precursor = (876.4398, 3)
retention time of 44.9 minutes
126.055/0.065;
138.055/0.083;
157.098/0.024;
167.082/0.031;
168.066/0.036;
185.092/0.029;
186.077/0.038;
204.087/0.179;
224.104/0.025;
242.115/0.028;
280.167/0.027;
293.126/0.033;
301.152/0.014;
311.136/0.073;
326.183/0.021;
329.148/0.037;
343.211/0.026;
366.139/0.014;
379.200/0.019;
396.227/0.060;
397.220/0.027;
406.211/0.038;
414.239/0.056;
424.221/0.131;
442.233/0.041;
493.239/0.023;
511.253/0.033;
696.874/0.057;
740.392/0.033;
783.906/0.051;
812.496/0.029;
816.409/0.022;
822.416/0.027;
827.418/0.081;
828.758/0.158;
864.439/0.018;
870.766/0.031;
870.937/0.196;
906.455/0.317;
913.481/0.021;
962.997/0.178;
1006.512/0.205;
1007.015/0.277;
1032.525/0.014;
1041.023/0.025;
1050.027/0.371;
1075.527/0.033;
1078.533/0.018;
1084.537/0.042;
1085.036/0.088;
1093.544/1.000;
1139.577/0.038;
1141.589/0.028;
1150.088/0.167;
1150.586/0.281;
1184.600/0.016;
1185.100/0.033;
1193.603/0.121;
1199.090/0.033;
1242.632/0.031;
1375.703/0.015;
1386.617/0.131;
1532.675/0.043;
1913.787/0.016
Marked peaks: y3 +PAR = 343.211, y9 = 913.481, y11 +PE = 1139.577, y13(2+) +PR = 696.874, y14(2+) +S = 740.392, y15(2+) +S = 783.906, y16(2+) +S = 827.418, y17(2+) +S = 870.937, y18(2+) +A = 906.455, y19(2+) +L = 962.997, y20(2+) +S = 1006.512, y21(2+) +S = 1050.027, y22(2+) +S = 1093.544, y23(2+) +L = 1150.088, y24(2+) +S = 1193.603, b3 +SGP = 242.115, b4 +S = 329.148, b5 +L = 442.233, b9 = 816.409, y3-NH3 = 326.183, y4-NH3 = 397.220, y13-NH3 = 1375.703, y21-H2O(2+) = 1041.023, y22-H2O(2+) = 1084.537, y22-NH3(2+) = 1085.036, y23-NH3(2+) = 1141.589, y24-H2O(2+) = 1184.600, y24-NH3(2+) = 1185.100, b3-H2O = 224.104, b4-H2O = 311.136, b5-H2O = 424.221, b6-H2O = 511.253, a4 = 301.152, a5 = 414.239, p-NH3(3+) = 870.766, internal PS-CO = 157.098, internal PS-H2O = 167.082, internal PS = 185.092, y20(2+) isotope = 1007.015, y23(2+) isotope = 1150.586
Hits:
1. SGPSLSSSLASSSSPRPEQTQAAAPAR - 99%
Modifications: none; Calculated monoisotopic mass: 2626.2947 Da; Intensity explained: 79%; Backbone bonds with an ion: 15 of 26; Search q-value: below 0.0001; From protein: Transcription initiation factor TFIID subunit TAF5 (TAF5, S8FCN0); Residues: 133-159; Observed mass: 2626.298 Da; Residues whose order the peaks leave open: S1-P3, P15-R16, P17-E18, Q19-A24, P25-R27

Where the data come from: The biological source of the sample is Toxoplasma gondii ME49. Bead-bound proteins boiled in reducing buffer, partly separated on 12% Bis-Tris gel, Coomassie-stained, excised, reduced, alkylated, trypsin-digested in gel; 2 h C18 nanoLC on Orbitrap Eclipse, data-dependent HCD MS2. The sample: strain: ME49; extract: in-gel tryptic digest. Digest: trypsin. Analysis was carried out on Orbitrap Eclipse.